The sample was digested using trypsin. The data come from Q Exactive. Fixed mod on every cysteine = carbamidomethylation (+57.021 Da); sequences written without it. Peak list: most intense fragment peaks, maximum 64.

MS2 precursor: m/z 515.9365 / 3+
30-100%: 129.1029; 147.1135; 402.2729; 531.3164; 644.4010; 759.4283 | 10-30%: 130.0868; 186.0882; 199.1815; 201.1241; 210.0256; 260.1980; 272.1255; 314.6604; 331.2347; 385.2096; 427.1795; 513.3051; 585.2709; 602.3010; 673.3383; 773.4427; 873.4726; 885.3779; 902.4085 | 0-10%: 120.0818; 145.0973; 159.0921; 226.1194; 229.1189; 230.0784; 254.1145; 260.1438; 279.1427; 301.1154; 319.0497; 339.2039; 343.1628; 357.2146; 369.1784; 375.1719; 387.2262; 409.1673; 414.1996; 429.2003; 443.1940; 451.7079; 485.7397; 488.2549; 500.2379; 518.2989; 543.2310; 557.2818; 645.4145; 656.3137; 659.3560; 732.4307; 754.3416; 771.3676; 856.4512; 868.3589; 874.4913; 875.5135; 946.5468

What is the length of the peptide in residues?
Residues: 14.

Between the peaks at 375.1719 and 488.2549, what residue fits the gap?
The step is 113.0830; leucine or isoleucine (L/I) has residue mass 113.0841 and matches it.

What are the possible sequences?
- MKDLNANDIEAAIK [99%]

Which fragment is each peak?
147.1135 → y1
260.1980 → y2
331.2347 → y3
402.2729 → y4
531.3164 → y5
644.4010 → y6
759.4283 → y7
873.4726 → y8
260.1438 → b2
375.1719 → b3
488.2549 → b4
602.3010 → b5
673.3383 → b6
902.4085 → b8
451.7079 → b8++
129.1029 → y1-H2O
130.0868 → y1-NH3
513.3051 → y5-H2O
856.4512 → y8-NH3
585.2709 → b5-NH3
656.3137 → b6-NH3
885.3779 → b8-NH3
443.1940 → b8-NH3++
186.0882 → internal NA
201.1241 → internal DL-CO
229.1189 → internal DL
230.0784 → internal ND
254.1145 → internal EAA-H2O
272.1255 → internal EAA
301.1154 → internal AND
343.1628 → internal DLN
357.2146 → internal KDL
385.2096 → internal IEAA
414.1996 → internal DLNA
429.2003 → internal DIEA

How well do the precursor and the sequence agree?
We calculate m/z 515.9362, so the error is +0.5 ppm.

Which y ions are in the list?
y1, y2, y3, y4, y5, y6, y7 and y8.